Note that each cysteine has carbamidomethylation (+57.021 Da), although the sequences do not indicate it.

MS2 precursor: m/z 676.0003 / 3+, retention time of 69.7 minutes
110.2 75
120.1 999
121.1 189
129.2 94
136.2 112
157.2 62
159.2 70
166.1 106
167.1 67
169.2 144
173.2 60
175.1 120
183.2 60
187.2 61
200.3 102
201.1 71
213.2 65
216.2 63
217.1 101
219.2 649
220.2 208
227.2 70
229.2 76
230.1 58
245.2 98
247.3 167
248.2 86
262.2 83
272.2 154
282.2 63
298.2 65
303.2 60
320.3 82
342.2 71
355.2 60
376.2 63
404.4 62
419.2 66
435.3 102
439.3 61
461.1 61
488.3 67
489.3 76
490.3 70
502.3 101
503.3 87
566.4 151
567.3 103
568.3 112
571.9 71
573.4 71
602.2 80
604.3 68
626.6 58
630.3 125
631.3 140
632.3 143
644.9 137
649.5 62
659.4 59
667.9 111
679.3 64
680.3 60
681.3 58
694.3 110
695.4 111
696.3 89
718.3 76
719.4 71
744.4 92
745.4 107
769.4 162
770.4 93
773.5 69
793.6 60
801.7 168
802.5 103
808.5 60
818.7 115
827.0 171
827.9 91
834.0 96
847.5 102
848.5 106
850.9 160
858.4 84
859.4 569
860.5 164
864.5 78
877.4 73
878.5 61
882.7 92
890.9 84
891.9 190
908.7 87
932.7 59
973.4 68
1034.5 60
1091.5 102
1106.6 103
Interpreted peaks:
* 175.1 = y1
* 272.2 = y2
* 419.2 = y3
* 566.4 = y4
* 694.3 = y5
* 890.9 = y14²⁺
* 247.3 = b2
* 877.4 = b7
* 157.2 = y1-H2O
* 229.2 = b2-H2O
* 859.4 = b7-H2O
* 219.2 = a2
* 120.1 = F immonium
* 136.2 = Y immonium
Rank 1: FVDYRPVLDNLQM[Oxidation]M[Oxidation]PR
Chance of being right: 0.99
PTMs: oxidation on M13 and oxidation on M14
Elemental formula: C89H140N24O26S2
Intensity explained: 30%
From protein: Lipoprotein (SPN3US_0159, G5DEQ2)
Position in protein: 49-64
Protein's organism: Salmonella phage
Neutral mass: 2024.979 Da

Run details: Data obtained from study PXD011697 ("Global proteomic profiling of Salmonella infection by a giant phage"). Origin (species): Salmonella phage SPN3US. Sample details: material: cells; medium: M9CA medium with glucose. The proteins underwent trypsin digestion. For these measurements the instrument was Orbitrap Fusion Lumos. The fragment scans are low resolution (about ±0.5 m/z).